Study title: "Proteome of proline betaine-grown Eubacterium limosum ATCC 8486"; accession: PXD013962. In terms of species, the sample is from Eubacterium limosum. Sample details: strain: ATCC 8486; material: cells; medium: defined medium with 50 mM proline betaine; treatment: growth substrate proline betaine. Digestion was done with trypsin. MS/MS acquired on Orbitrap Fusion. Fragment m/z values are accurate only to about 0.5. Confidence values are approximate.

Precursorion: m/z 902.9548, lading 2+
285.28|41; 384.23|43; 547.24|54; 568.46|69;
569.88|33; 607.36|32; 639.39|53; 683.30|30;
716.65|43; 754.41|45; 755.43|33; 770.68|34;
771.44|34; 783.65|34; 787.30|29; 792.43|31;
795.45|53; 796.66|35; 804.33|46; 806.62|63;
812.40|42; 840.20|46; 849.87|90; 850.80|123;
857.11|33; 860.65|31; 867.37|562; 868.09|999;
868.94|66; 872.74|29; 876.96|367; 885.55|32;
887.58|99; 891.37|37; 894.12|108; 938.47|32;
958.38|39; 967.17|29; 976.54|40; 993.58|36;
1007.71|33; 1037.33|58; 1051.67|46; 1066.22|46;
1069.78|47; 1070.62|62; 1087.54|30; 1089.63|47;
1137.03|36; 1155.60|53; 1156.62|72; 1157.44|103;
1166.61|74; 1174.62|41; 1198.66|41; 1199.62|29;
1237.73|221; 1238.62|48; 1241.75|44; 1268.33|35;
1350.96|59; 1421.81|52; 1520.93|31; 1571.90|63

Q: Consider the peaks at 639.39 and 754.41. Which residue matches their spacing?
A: For a gap of 115.02, the match is aspartate (D), with residue mass 115.03.

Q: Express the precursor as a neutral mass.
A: Subtract 1.00728 from the m/z and multiply the result by 2: 1803.895 Da.

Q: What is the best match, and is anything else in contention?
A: FHVAIADIC[Carbamidomethyl]GNPYISK
How sure: confident

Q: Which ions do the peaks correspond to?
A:
b2	285.28
b3	384.23
b5	568.46
y5	607.36
b6	639.39
b7	754.41
precursor-H2O++	894.12
y8	938.47
y9	1051.67
y10	1166.61
b11	1198.66
b11 isotope	1199.62
y11	1237.73
y11 isotope	1238.62
y13	1421.81
y14	1520.93
b14	1571.90